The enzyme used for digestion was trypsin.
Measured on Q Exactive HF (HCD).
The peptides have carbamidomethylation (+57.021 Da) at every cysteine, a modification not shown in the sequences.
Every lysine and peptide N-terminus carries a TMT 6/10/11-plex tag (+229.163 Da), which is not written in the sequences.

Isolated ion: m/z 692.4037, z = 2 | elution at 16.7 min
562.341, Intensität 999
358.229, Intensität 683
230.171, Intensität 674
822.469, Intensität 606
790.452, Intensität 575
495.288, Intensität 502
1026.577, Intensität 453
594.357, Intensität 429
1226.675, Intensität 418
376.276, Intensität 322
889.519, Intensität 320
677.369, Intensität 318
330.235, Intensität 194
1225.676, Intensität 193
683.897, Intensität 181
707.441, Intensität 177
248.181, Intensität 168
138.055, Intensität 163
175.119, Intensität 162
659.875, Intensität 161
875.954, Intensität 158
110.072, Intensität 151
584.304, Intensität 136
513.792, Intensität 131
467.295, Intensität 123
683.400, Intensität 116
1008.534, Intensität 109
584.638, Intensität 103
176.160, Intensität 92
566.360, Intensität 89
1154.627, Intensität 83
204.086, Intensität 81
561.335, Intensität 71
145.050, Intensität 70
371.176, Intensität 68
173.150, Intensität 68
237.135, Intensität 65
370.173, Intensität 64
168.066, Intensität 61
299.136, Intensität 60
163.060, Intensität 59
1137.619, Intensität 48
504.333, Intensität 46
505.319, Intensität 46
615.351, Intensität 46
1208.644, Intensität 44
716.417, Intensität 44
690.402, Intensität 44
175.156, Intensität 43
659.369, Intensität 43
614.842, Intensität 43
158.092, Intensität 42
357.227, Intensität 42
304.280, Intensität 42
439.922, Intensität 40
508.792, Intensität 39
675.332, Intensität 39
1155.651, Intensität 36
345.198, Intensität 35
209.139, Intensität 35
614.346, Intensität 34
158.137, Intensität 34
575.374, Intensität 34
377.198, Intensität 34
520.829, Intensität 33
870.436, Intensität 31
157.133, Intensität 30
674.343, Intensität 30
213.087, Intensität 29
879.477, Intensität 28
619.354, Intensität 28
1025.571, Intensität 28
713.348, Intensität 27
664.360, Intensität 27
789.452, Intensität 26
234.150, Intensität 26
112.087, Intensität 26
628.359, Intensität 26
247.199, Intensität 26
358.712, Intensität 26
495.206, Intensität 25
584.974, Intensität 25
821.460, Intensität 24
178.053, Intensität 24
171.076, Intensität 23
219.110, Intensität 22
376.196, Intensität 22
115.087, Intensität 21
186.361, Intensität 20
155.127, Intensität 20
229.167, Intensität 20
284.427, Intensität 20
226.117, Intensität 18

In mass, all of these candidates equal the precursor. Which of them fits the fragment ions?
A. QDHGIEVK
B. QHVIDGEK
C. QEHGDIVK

QHVIDGEK, candidate B. How many b and y ions match? 5 for A, 14 for B and 5 for C.

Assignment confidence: very strong, 99%
Annotated peaks: {"imm H": 110.072, "HV-CO internal": 209.139, "whole tag": 230.171, "HV internal": 237.135, "a1": 330.235, "b1": 358.229, "y1": 376.276, "a2": 467.295, "b2": 495.288, "y2": 505.319, "y7++": 513.792, "y3": 562.341, "a3": 566.360, "b3": 594.357, "y4": 677.369, "precursor-H2O++": 683.400, "precursor-NH3++": 683.897, "b4": 707.441, "y5": 790.452, "b5": 822.469, "y6": 889.519, "b7": 1008.534, "y7": 1026.577}